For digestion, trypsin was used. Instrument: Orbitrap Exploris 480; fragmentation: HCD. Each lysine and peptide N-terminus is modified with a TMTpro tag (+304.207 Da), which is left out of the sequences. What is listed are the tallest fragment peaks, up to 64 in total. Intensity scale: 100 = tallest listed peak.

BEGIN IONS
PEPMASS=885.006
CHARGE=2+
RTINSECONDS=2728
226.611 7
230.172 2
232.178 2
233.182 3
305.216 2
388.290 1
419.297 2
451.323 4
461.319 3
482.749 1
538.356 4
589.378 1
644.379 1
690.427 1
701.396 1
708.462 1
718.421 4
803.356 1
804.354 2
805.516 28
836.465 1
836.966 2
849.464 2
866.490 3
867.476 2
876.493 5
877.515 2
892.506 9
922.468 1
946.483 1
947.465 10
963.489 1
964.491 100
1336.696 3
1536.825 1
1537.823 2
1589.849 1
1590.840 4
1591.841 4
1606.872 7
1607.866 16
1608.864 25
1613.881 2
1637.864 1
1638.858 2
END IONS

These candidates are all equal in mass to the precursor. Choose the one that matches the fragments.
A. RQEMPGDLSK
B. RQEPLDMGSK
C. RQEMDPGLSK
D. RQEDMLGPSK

Select C (RQEMDPGLSK). Matching b and y ions: 6 for A, 5 for B, 10 for C and 8 for D.

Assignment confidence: 99%
Interpreted peaks:
| m/z | ion |
|---|---|
| 964.49 | b5 |
| 805.52 | y5 |
| 947.47 | b5-NH3 |
| 876.49 | prec-NH3^2 |
| 718.42 | b3 |
| 538.36 | y2 |
| 451.32 | y1 |
| 461.32 | b1 |
| 305.22 | cleaved tag |
| 849.46 | b4 |
| 946.48 | b5-H2O |
| 690.43 | a3 |
| 701.40 | b3-NH3 |
| 482.75 | b5^2 |
| 708.46 | y4 |
| 589.38 | b2 |